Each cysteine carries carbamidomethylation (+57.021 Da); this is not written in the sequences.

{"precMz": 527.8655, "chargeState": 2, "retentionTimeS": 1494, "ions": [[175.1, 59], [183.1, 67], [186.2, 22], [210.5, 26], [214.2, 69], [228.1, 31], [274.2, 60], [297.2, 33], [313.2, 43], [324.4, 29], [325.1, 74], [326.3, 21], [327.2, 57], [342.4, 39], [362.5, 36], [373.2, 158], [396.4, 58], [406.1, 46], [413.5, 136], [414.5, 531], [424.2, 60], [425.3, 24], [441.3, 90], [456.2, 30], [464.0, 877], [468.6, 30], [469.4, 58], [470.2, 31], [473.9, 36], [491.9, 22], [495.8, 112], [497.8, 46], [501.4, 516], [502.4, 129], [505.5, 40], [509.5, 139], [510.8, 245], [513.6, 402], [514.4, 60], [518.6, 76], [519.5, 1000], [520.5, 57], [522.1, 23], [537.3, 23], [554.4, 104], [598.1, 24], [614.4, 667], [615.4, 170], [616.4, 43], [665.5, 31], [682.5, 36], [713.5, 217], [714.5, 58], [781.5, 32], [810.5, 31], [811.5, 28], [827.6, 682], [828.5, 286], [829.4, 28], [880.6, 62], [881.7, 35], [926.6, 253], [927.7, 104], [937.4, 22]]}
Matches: {"KVNVIKVVR": "secure"}
Modifications: none
Formula: C48H91N15O11
Precursor mass error: +13.4 ppm
Explained intensity: 63%
Bonds covered: 8 of 8
Order not shown by the fragments: none
Peak identities:
464.0: y8++
827.6: y7
614.4: y5
414.5: y7++
501.4: y4
828.5: y7 M+1
926.6: y8
713.5: y6
615.4: y5 M+1
373.2: y3
502.4: y4 M+1
927.7: y8 M+1
554.4: b5
441.3: b4
325.1: b3-NH3
880.6: b8
424.2: b4-NH3
274.2: y2
175.1: y1
714.5: y6 M+1
342.4: b3
682.5: b6
881.7: b8 M+1
781.5: b7
228.1: b2
665.5: b6-NH3
425.3: b4-NH3 M+1
537.3: b5-NH3

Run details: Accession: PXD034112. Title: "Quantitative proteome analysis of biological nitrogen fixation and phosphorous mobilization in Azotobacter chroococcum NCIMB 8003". Sample details: organism: Azotobacter chroococcum; strain: NCIMB 8003; material: cells. Enzyme: trypsin. Fragmentation by CID; spectra measured on Orbitrap Fusion. Fragment masses are of low resolution, good to about 0.5 m/z.